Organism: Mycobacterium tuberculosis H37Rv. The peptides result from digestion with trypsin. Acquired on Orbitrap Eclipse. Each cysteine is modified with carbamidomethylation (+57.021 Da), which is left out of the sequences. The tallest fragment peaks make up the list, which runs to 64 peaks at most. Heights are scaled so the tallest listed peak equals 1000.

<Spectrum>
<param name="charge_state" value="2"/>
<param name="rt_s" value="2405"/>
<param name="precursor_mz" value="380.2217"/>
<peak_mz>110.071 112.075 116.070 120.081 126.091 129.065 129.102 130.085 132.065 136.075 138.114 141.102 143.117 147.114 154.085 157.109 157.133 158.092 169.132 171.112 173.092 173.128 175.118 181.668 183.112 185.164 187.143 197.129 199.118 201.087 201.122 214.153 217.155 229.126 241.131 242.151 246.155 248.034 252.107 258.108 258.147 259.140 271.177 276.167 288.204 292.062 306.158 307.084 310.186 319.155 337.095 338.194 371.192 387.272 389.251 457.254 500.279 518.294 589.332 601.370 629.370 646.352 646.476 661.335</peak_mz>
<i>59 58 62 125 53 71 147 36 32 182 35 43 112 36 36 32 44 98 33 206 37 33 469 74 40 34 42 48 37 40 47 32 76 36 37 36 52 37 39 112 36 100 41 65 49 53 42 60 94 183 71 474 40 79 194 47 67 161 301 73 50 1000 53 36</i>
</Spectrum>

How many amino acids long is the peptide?
7 residues.

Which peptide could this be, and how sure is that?
1) LGAELTR [near certain]

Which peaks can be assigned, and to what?
- internal GA, 129.065
- a2+, 143.117
- y1-H2O+, 157.109
- y1-NH3+, 158.092
- b2+, 171.112
- internal AE-CO, 173.092
- y1+, 175.118
- internal AE, 201.087
- a3+, 214.153
- b3+, 242.151
- internal GAE, 258.108
- y2-NH3+, 259.140
- y2+, 276.167
- b4+, 371.192
- y3+, 389.251
- y4-H2O+, 500.279
- y4+, 518.294
- y5+, 589.332
- y6+, 646.352

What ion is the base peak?
The peak at m/z 646.352 is y6+: the last 6 residues (GAELTR), charge 1+.

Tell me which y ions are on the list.
y1, y2, y3, y4, y5 and y6.

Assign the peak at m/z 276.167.
The peak at m/z 276.167 is the ion y2+, which here means the last 2 residues (TR), charge 1+.

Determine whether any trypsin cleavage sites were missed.
None were missed.